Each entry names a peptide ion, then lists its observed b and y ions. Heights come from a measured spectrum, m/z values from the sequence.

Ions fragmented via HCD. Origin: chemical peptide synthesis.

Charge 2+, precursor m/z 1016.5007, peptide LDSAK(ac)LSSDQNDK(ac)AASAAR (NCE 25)
175.119/10 "y1"
246.156/13 "y2"
316.150/3 "b3"
317.193/16 "y3"
387.187/4 "b4"
404.225/37 "y4"
475.262/30 "y5"
546.299/27 "y6"
557.293/41 "b5"
670.377/35 "b6"
716.405/12 "y7"
738.358/2 "y14^2+"
757.409/11 "b7"
814.892/2 "b15^2+"
823.411/24 "y15^2+"
831.432/10 "y8"
844.441/3 "b8"
858.929/6 "y16^2+"
893.926/2 "b17^2+"
902.445/12 "y17^2+"
945.475/16 "y9"
959.468/6 "b9"
959.959/2 "y18^2+"
1073.533/17 "y10"
1087.527/4 "b10"
1188.560/23 "y11"
1201.570/3 "b11"
1275.592/43 "y12"
1316.596/4 "b12"
1362.624/100 "y13"
1475.708/46 "y14"
1486.702/5 "b13"
1557.739/6 "b14"
1628.776/6 "b15"
1645.814/6 "y15"
1715.808/2 "b16"
1857.882/2 "b18"

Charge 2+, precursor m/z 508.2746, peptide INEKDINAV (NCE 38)
118.086/100 "y1"
189.123/66 "y2"
228.134/53 "b2"
303.166/7 "y3"
357.177/21 "b3"
485.272/18 "b4"
600.299/100 "b5"
659.372/12 "y6"
713.383/33 "b6"
788.415/8 "y7"
827.426/17 "b7"
898.463/5 "b8"
902.458/11 "y8"

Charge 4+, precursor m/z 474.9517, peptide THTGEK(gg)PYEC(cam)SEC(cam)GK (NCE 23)
147.113/2 "y1"
204.134/7 "y2"
239.114/15 "b2"
263.616/3 "b5^2+"
290.623/6 "y5^2+"
364.165/30 "y3"
370.639/17 "y6^2+"
384.685/70 "b6^2+"
386.512/7 "b9^3+"
397.183/2 "b4"
433.212/10 "b7^2+"
439.856/2 "b10^3+"
493.208/34 "y4"
514.743/38 "b8^2+"
526.226/17 "b5"
565.218/100 "y9^2+"
579.265/53 "b9^2+"
580.240/68 "y5"
659.280/15 "b10^2+"
686.287/8 "y10^2+"
702.796/4 "b11^2+"
740.270/32 "y6"
768.363/8 "b6"
869.313/6 "y7"

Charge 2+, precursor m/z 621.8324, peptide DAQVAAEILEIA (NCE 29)
187.071/20 "b2"
203.139/96 "y2"
315.130/62 "b3"
332.182/9 "y3"
414.198/31 "b4"
445.266/6 "y4"
485.235/35 "b5"
556.273/44 "b6"
685.315/78 "b7"
687.392/4 "y6"
798.399/100 "b8"
911.483/53 "b9"
1040.526/36 "b10"

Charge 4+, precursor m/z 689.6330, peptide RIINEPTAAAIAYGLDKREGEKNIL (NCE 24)
132.102/18 "y1"
245.186/4 "y2"
313.685/4 "b5^2+"
362.211/4 "b6^2+"
383.277/11 "b3"
412.735/25 "b7^2+"
448.253/25 "b8^2+"
483.772/57 "b9^2+"
497.319/21 "b4"
512.279/7 "y13^3+"
519.291/43 "b10^2+"
535.958/7 "y14^3+"
543.817/25 "y9^2+"
573.653/14 "y15^3+"
597.332/7 "y16^3+"
601.330/7 "y10^2+"
611.351/4 "b12^2+"
621.011/7 "y17^3+"
626.362/89 "b5"
644.690/4 "y18^3+"
652.034/4 "b18^3+"
657.872/7 "y11^2+"
678.372/7 "y19^3+"
686.383/43 "y12^2+"
710.723/7 "y20^3+"
721.394/4 "b14^2+"
767.915/54 "y13^2+"
802.430/7 "y7"
803.433/100 "y14^2+"
824.462/25 "b7"
859.975/46 "y15^2+"
895.500/57 "b8"
931.013/21 "y17^2+"
958.532/7 "y8"
966.537/32 "b9"
1017.055/11 "y19^2+"
1037.574/46 "b10"
1086.627/7 "y9"

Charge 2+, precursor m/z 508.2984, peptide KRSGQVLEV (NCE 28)
118.086/11 "y1"
247.129/19 "y2"
279.161/2 "b5^2+"
285.203/4 "b2"
328.696/27 "b6^2+"
360.213/9 "y3"
385.238/56 "b7^2+"
429.257/1 "b4"
449.759/100 "b8^2+"
557.315/17 "b5"
656.384/59 "b6"
769.468/95 "b7"
887.495/2 "y8"
898.510/28 "b8"